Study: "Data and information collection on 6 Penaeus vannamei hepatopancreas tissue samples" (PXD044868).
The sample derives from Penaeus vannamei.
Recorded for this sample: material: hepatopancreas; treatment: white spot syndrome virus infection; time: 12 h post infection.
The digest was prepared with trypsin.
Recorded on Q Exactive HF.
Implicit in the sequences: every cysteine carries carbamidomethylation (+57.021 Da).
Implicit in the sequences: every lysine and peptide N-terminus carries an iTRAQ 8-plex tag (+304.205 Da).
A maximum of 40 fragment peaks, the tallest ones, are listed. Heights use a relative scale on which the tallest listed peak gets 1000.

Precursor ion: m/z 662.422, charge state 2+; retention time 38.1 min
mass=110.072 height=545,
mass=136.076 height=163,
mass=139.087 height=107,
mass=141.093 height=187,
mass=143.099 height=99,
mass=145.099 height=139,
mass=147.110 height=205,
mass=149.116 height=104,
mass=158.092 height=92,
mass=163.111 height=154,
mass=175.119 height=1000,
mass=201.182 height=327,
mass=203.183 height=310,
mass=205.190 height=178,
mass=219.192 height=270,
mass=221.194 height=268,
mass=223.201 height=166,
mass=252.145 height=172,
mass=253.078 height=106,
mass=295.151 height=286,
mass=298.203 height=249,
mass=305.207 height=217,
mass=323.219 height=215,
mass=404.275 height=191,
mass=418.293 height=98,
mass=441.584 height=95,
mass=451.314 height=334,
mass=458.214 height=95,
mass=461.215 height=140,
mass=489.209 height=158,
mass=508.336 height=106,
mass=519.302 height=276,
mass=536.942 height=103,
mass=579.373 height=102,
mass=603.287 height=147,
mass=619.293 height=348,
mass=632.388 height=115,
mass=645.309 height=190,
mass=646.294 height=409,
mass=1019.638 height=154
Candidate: VDIIAGK, probability 0.90
Modifications: only the fixed ones | Elemental formula: C46[13C]14H106N14[15N]2O16 | Explained intensity: 16% | Observed mass: 1322.829 Da | Residues whose order the peaks leave open: none
Peak annotations:
mass=110.072 height=545 id=none,
mass=136.076 height=163 id=none,
mass=139.087 height=107 id=none,
mass=141.093 height=187 id=none,
mass=143.099 height=99 id=none,
mass=145.099 height=139 id=none,
mass=147.110 height=205 id=none,
mass=149.116 height=104 id=none,
mass=158.092 height=92 id=none,
mass=163.111 height=154 id=none,
mass=175.119 height=1000 id=none,
mass=201.182 height=327 id=none,
mass=203.183 height=310 id=none,
mass=205.190 height=178 id=none,
mass=219.192 height=270 id=none,
mass=221.194 height=268 id=none,
mass=223.201 height=166 id=none,
mass=252.145 height=172 id=none,
mass=253.078 height=106 id=none,
mass=295.151 height=286 id=none,
mass=298.203 height=249 id=none,
mass=305.207 height=217 id=intact tag,
mass=323.219 height=215 id=none,
mass=404.275 height=191 id=b_1,
mass=418.293 height=98 id=none,
mass=441.584 height=95 id=none,
mass=451.314 height=334 id=y_1,
mass=458.214 height=95 id=none,
mass=461.215 height=140 id=none,
mass=489.209 height=158 id=none,
mass=508.336 height=106 id=y_2,
mass=519.302 height=276 id=b_2,
mass=536.942 height=103 id=none,
mass=579.373 height=102 id=y_3,
mass=603.287 height=147 id=none,
mass=619.293 height=348 id=none,
mass=632.388 height=115 id=b_3,
mass=645.309 height=190 id=none,
mass=646.294 height=409 id=none,
mass=1019.638 height=154 id=none